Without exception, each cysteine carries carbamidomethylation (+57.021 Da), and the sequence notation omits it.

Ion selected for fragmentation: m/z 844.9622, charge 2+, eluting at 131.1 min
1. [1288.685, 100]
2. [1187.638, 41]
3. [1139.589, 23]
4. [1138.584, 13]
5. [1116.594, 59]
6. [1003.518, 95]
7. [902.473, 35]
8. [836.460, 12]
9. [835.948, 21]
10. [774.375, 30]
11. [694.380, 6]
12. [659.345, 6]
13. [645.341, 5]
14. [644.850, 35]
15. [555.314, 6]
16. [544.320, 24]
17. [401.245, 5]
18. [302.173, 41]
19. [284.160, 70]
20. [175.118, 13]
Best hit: TSLVTALTKDDQQIR (confident)
Backbone bonds with an ion: 10 of 14 | Species: Pseudomonas putida | Residues the ladder does not order: T1-L3, Q12-I14
Peak annotations:
1. [1288.685, 100] y11
2. [1187.638, 41] y10
3. [1139.589, 23] ?
4. [1138.584, 13] ?
5. [1116.594, 59] y9
6. [1003.518, 95] y8
7. [902.473, 35] y7
8. [836.460, 12] precursor-NH3++
9. [835.948, 21] precursor-H2O++
10. [774.375, 30] y6
11. [694.380, 6] y12++
12. [659.345, 6] y5
13. [645.341, 5] ?
14. [644.850, 35] y11++
15. [555.314, 6] b6-H2O
16. [544.320, 24] y4
17. [401.245, 5] b4
18. [302.173, 41] b3
19. [284.160, 70] b3-H2O
20. [175.118, 13] y1

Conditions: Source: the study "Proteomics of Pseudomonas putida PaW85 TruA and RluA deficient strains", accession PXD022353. The sample comes from Pseudomonas putida KT2440. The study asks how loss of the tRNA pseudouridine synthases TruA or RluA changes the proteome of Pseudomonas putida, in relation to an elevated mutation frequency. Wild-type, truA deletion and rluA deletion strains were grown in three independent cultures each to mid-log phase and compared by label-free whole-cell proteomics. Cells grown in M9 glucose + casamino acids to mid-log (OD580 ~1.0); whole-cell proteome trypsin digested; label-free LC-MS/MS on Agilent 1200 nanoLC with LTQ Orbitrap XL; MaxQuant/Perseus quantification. The digest was prepared with trypsin. The experiment used LTQ Orbitrap XL as its mass spectrometer.